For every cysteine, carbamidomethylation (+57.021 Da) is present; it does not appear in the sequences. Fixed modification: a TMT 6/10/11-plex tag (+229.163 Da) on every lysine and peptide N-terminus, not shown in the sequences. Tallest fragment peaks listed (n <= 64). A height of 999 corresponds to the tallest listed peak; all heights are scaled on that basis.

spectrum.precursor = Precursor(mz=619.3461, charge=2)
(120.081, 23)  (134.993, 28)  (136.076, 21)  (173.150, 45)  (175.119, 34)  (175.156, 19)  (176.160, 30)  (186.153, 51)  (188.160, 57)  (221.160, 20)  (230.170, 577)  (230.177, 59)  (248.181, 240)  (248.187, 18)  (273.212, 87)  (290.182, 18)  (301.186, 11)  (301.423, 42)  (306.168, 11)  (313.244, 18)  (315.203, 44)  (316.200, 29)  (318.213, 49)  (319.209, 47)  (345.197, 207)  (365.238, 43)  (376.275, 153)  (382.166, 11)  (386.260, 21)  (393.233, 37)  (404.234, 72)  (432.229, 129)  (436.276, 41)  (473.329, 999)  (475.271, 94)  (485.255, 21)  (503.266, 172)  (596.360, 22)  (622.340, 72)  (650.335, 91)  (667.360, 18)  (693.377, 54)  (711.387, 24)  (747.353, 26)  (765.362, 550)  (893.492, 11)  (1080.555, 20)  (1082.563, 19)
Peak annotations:
imm(F) 120.081
whole tag 230.170
b1 345.197
y1 376.275
a2 404.234
b2 432.229
y2 473.329
a3 475.271
b3-H2O 485.255
b3 503.266
a4 622.340
b4 650.335
b5-H2O 747.353
b5 765.362
y6 893.492
Candidates:
1) DSAFDPK: very strong
Molecular formula: C50[13C]8H90N10[15N]2O17
Bonds covered: 6 of 6
Protein match: Myosin light chain 4 (Myl4, P09541)
Neutral mass: 1236.678 Da

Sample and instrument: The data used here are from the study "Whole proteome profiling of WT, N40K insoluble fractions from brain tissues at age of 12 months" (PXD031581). The sample was obtained from Mus musculus. Experimental condition: run type: fraction series; material: hippocampus; time: 12 months of age; extract: RIPA-insoluble fraction (8 M urea, 2% SDS); tmt mix: wild type and N40K transgenic; fraction: 34. The protease here was trypsin. Fragmentation by HCD; spectra measured on Q Exactive HF.